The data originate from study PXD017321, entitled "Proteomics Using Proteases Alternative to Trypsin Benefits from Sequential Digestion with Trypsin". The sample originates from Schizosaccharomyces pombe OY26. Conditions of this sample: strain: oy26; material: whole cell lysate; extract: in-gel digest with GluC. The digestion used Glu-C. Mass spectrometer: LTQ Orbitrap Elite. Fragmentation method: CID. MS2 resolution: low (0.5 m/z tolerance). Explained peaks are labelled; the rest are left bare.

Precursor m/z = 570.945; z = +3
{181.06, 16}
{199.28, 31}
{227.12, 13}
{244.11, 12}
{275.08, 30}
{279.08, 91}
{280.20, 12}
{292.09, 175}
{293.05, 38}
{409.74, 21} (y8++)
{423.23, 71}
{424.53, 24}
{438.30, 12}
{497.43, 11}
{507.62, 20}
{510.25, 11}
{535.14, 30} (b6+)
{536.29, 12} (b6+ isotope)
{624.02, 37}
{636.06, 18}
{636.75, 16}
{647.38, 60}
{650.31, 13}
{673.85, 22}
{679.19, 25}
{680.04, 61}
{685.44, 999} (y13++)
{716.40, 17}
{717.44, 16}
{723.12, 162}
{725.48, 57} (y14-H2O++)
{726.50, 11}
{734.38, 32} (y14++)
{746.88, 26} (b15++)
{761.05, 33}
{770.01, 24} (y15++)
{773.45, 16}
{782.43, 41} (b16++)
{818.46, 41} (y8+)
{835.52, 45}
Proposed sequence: TAAPPPQETPTKSADAE, probability 99%
Chemical formula: C72H115N19O29; Monoisotopic mass: 1709.8108 Da; Explained intensity: 53%; Bond coverage: 7 of 16; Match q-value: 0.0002; Taxon: Schizosaccharomyces pombe; Neutral mass: 1709.813 Da